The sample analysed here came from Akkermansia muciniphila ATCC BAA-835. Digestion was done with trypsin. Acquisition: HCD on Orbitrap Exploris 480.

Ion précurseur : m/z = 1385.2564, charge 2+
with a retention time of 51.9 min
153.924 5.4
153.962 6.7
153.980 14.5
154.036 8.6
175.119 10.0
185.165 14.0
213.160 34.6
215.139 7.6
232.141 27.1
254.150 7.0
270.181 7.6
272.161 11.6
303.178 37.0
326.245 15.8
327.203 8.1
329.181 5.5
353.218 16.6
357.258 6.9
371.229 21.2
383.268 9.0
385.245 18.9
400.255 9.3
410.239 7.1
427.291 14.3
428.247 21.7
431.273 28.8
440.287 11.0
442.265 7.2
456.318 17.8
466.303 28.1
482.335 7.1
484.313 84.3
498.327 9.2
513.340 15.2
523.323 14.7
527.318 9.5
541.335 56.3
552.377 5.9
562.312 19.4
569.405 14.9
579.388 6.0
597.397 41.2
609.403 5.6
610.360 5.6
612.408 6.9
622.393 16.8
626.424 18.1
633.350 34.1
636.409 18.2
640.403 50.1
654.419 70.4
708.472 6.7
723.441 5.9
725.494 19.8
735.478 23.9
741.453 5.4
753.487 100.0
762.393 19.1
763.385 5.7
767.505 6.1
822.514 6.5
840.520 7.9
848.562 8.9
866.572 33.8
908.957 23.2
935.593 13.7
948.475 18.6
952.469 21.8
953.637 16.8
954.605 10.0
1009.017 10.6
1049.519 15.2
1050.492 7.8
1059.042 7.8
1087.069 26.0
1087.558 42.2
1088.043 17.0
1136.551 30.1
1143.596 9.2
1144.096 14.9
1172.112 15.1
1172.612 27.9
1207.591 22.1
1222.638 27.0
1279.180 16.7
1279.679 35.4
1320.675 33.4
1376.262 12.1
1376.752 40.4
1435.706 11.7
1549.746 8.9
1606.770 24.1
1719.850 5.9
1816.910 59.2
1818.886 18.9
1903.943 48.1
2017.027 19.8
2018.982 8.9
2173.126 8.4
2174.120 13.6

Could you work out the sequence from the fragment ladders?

Taking the precursor at m/z 1385.2564 with its charge of 2+, we get a neutral mass of 2768.498 Da.

y series, C-terminal residue first, counted from water plus a proton (19.018):
y1 175.119: +156.101 = R
y2 232.141: +57.022 = G
y3 303.178: +71.037 = A
y4 431.273: +128.095 = K
y5 562.312: +131.039 = M
y6 633.350: +71.038 = A
y7 762.393: +129.043 = E
y8 948.475: +186.082 = W
y9 1049.519: +101.044 = T
y10 1136.551: +87.032 = S
y11 1207.591: +71.040 = A
y12 1320.675: +113.084 = L/I
y13 1435.706: +115.031 = D
y14 1549.746: +114.040 = N
y15 1606.770: +57.024 = G
y16 1719.850: +113.080 = L/I
y17 1816.910: +97.060 = P
y18 1903.943: +87.033 = S
y19 2017.027: +113.084 = L/I
y 2173.126: +156.099 = tentatively R, or G + V, order unknown
Delta mass, final y ion to intact peptide (MH+): 596.38 = a gap of unknown composition

Stepping through the b ions from the N-terminus, beginning from a proton (1.007):
b2 213.160: +212.153 = tentatively L/I + V, order unknown
b3 326.245: +113.085 = L/I
b4 427.291: +101.046 = T
b5 484.313: +57.022 = G
b6 597.397: +113.084 = L/I
b7 654.419: +57.022 = G
b8 753.487: +99.068 = V
b9 866.572: +113.085 = L/I

That gives {212.153}LTGLGVLSPLGNDLASTWEAMKAGR; these steps do not settle the rest. L is written for L/I.

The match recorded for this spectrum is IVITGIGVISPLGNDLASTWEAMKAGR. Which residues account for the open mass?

Gap 212.153 -> IV (212.152)
Total: 2768.489 Da calculated, 2768.498 Da from the precursor.

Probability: 0.99
Assigned peaks:
- 175.119: y1
- 232.141: y2
- 303.178: y3
- 431.273: y4
- 562.312: y5
- 633.350: y6
- 762.393: y7
- 948.475: y8
- 1049.519: y9
- 1136.551: y10
- 1207.591: y11
- 1320.675: y12
- 1435.706: y13
- 1549.746: y14
- 1606.770: y15
- 1719.850: y16
- 1816.910: y17
- 908.957: y17++
- 1903.943: y18
- 952.469: y18++
- 2017.027: y19
- 1009.017: y19++
- 2173.126: y21
- 1087.069: y21++
- 1143.596: y22++
- 1172.112: y23++
- 1222.638: y24++
- 1279.180: y25++
- 213.160: b2
- 326.245: b3
- 427.291: b4
- 484.313: b5
- 597.397: b6
- 654.419: b7
- 753.487: b8
- 866.572: b9
- 466.303: b5-H2O
- 579.388: b6-H2O
- 636.409: b7-H2O
- 735.478: b8-H2O
- 848.562: b9-H2O
- 935.593: b10-H2O
- 185.165: a2
- 456.318: a5
- 569.405: a6
- 626.424: a7
- 725.494: a8
- 1376.262: p-H2O++
- 1376.752: p-NH3++
- 215.139: internal IT
- 254.150: internal ITG-H2O
- 270.181: internal IGV
- 272.161: internal ITG
- 327.203: internal GIGV
- 329.181: internal TGIG
- 371.229: internal VITG
- 383.268: internal IGVI
- 385.245: internal ITGI
- 1144.096: y22++ isotope
- 1172.612: y23++ isotope
- 1279.679: y25++ isotope
- 2174.120: y21 isotope